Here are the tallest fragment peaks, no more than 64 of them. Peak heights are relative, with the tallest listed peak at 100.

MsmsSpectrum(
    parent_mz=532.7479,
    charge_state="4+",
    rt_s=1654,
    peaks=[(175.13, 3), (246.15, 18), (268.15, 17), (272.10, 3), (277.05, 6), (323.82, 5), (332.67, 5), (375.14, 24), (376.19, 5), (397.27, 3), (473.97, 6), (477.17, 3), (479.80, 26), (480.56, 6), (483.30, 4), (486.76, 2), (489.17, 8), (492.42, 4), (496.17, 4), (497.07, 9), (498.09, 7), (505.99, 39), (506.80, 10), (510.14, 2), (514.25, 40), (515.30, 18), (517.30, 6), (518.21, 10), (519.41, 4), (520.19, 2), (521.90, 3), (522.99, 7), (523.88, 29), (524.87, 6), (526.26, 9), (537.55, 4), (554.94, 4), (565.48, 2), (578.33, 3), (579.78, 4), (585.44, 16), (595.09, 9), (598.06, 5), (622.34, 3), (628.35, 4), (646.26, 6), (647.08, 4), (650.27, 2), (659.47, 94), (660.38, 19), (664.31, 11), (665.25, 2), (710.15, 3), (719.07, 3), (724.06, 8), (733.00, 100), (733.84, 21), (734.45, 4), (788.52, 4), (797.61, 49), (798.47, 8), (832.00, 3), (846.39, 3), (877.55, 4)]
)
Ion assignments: [(175.13, "y1"), (246.15, "y2"), (375.14, "y3"), (268.15, "y4(2+)"), (664.31, "y5"), (595.09, "b10(2+)"), (659.47, "b11(2+)"), (733.00, "b12(2+)"), (489.17, "b12(3+)"), (797.61, "b13(2+)"), (877.55, "b14(2+)"), (585.44, "b14(3+)"), (518.21, "y4-NH3"), (724.06, "b12-H2O(2+)"), (376.19, "y3 13C"), (665.25, "y5 13C")]
Plausible peptides:
1. TDKYTSIHIEEFEC[Carbamidomethyl]EAR	0.99
Modifications: carbamidomethylation on C14 | Chemical formula: C91H138N24O33S | Calculated mass: 2126.9579 Da | Explained intensity: 50% | Cleavages seen: 7 of 16 | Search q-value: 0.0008 | Taxon: Eubacterium limosum | Stretches of unproven order: T1-E10

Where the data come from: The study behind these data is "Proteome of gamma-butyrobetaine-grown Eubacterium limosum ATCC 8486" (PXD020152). Sample origin: Eubacterium limosum. Sample conditions: strain: ATCC 8486; genome: CP019962.1; material: cells; treatment: gamma-butyrobetaine as growth substrate; dose: 50 mM; medium: defined anaerobic low salt medium. Digestion of the proteins employed trypsin. What were the spectra measured on? Orbitrap Fusion. Fragments were measured at unit resolution, so match them within 0.5 m/z.